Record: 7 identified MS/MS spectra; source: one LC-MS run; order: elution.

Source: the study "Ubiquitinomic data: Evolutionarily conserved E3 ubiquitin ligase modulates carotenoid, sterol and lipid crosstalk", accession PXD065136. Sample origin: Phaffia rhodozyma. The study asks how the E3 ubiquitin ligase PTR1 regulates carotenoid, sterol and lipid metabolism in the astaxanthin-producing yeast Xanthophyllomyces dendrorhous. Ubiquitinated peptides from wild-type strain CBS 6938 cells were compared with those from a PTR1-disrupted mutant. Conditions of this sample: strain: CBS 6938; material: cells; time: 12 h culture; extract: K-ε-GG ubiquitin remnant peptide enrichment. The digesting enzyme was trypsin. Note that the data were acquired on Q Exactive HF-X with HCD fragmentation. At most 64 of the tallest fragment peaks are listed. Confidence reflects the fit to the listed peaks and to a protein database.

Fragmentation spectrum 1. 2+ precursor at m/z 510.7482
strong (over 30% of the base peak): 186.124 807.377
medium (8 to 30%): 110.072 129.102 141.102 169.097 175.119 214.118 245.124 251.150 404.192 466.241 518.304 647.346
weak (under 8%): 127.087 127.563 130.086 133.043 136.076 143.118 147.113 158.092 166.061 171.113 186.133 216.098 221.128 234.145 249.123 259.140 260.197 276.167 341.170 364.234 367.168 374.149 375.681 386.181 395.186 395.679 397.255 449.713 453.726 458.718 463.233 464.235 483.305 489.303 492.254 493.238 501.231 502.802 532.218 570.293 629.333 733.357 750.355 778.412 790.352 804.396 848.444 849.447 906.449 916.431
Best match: NVC(+57.02)EK(+114.04)TR
Posterior probability: 0.99
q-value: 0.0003
Peak annotations: 133.043 C(cam) immonium, 158.092 y1-NH3, 175.119 y1, 186.124 a2, 214.118 b2, 259.140 y2-NH3, 276.167 y2, 374.149 b3, 395.186 y5-H2O++, 395.679 y5-NH3++, 404.192 y5++, 453.726 y6++, 518.304 y3, 532.218 internal-C(+57.02)EK(+114.04), 629.333 y4-H2O, 647.346 y4, 790.352 y5-NH3, 807.377 y5, 906.449 y6

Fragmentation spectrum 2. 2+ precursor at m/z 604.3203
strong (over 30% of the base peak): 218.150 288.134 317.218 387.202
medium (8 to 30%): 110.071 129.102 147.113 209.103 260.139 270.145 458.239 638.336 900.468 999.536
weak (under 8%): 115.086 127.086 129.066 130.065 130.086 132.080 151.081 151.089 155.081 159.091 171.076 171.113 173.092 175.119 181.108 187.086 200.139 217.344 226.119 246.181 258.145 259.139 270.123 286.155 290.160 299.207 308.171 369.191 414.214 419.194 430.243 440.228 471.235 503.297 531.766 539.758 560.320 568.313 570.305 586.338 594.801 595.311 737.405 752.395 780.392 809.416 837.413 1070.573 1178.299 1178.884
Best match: HAVYVPHTAGR
Posterior probability: 0.99
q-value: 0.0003
Peak annotations: 110.071 H immonium, 175.119 y1, 181.108 a2, 209.103 b2, 290.160 b3-H2O, 308.171 b3, 387.202 y4-NH3, 471.235 b4, 570.305 b5, 595.311 p-H2O++, 638.336 y6, 737.405 y7, 900.468 y8, 999.536 y9, 1070.573 y10

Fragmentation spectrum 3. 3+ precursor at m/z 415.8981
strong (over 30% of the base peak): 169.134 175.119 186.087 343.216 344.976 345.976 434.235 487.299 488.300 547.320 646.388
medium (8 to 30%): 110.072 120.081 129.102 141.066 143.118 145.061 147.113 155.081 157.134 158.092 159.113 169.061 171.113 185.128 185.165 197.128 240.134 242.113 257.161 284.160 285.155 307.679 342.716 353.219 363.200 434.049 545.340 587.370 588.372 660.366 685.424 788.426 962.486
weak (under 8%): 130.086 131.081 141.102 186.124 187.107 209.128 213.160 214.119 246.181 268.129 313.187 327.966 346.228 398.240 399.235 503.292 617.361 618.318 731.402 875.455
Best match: IAVSSGADGK(+114.04)VK
Posterior probability: 0.90
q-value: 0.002
Peak annotations: 129.102 y1-H2O, 130.086 y1-NH3, 147.113 y1, 157.134 a2, 185.128 b2, 246.181 y2, 353.219 b4-H2O, 545.340 y4, 660.366 y5, 731.402 y6, 788.426 y7, 875.455 y8, 962.486 y9

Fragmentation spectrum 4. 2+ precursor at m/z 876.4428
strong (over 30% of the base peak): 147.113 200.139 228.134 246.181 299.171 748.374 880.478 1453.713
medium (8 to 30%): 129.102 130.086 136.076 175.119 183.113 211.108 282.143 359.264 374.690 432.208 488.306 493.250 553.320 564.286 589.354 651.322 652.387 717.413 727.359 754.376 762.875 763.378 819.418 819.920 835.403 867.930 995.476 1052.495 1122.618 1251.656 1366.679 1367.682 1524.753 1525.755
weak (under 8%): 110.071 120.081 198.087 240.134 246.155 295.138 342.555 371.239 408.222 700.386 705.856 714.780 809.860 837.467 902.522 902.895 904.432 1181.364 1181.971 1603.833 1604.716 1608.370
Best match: NLASDEK(+114.04)YQTEIVK
Posterior probability: 0.99
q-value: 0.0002
Peak annotations: 129.102 y1-H2O, 130.086 y1-NH3, 136.076 Y immonium, 147.113 y1, 200.139 a2, 211.108 b2-NH3, 228.134 b2, 246.181 y2, 282.143 b3-NH3, 299.171 b3, 359.264 y3, 488.306 y4, 589.354 y5, 700.386 y6-NH3, 717.413 y6, 727.359 y11++, 762.875 y12++, 763.378 y12++ isotope, 819.418 y13++, 819.920 y13++ isotope, 867.930 p-NH3++, 880.478 y7, 1122.618 y8, 1251.656 y9, 1366.679 y10, 1367.682 y10 isotope, 1453.713 y11, 1524.753 y12, 1525.755 y12 isotope

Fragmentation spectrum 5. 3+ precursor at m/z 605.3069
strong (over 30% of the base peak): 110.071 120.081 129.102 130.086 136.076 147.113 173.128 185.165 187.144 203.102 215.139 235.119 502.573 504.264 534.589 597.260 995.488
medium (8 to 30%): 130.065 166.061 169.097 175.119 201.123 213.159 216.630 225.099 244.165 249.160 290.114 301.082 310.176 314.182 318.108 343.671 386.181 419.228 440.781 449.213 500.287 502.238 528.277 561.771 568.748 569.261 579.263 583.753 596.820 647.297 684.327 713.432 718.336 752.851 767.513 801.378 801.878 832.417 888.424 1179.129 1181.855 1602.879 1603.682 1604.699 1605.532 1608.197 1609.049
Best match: VLPHVDQHGMYGAVYK
Posterior probability: 0.90
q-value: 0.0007
Peak annotations: 110.071 H immonium, 129.102 y1-H2O, 130.086 y1-NH3, 136.076 Y immonium, 147.113 y1, 185.165 a2, 213.159 b2, 310.176 y2, 449.213 internal-PHVD, 502.238 y13+++, 502.573 y13+++ isotope, 534.589 y14+++, 684.327 y12++, 752.851 y13++, 801.378 y14++, 801.878 y14++ isotope, 888.424 y8

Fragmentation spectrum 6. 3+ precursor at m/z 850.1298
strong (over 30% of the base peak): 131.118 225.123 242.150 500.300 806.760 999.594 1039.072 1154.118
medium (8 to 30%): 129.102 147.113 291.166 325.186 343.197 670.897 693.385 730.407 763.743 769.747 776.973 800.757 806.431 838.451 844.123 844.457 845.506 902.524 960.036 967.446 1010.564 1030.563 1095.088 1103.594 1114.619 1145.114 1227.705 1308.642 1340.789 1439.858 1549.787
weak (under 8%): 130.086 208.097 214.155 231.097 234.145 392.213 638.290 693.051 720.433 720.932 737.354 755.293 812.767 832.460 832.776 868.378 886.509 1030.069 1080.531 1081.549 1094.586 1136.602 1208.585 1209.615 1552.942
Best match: LQTEGTDNHLVLLDLRPAGLTGSK
Posterior probability: 0.99
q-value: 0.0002
Peak annotations: 129.102 y1-H2O, 130.086 y1-NH3, 147.113 y1, 214.155 a2, 225.123 b2-NH3, 231.097 internal-TE, 234.145 y2, 242.150 b2, 291.166 y3, 325.186 b3-H2O, 343.197 b3, 392.213 y4, 500.300 y10++, 670.897 y13++, 720.433 y14++, 720.932 y14++ isotope, 730.407 y8, 769.747 y22+++, 776.973 y15++, 844.123 p-H2O+++, 844.457 p-NH3+++, 845.506 y16++, 886.509 y9, 902.524 y17++, 960.036 y18++, 999.594 y10, 1010.564 y19++, 1030.069 y20-H2O++, 1030.563 y20-NH3++, 1039.072 y20++, 1094.586 y21-H2O++, 1095.088 y21-NH3++, 1103.594 y21++, 1114.619 y11, 1145.114 y22-H2O++, 1154.118 y22++, 1208.585 b11, 1227.705 y12, 1340.789 y13, 1439.858 y14, 1549.787 b14, 1552.942 y15

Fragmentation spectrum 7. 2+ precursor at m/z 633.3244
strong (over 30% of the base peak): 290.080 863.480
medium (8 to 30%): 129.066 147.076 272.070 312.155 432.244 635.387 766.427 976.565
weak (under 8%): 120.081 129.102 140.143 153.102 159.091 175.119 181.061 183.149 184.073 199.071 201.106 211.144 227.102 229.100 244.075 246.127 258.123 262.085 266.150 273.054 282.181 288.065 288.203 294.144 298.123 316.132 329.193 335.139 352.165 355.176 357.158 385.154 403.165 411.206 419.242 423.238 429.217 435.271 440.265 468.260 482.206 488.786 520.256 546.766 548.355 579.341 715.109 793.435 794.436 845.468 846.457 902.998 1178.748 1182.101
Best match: EC(+57.02)LPMSIFLR
Posterior probability: 0.99
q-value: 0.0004
Peak annotations: 120.081 F immonium, 175.119 y1, 183.149 internal-LP-CO, 201.106 internal-PM-CO, 211.144 internal-LP, 229.100 internal-PM, 262.085 a2, 272.070 b2-H2O, 288.203 y2, 290.080 b2, 298.123 internal-PMS-H2O, 316.132 internal-PMS, 385.154 b3-H2O, 403.165 b3, 423.238 y7-H2O++, 429.217 internal-LPMS, 432.244 y7++, 435.271 y3, 482.206 b4-H2O, 488.786 y8++, 548.355 y4, 635.387 y5, 766.427 y6, 845.468 y7-H2O, 846.457 y7-NH3, 863.480 y7, 976.565 y8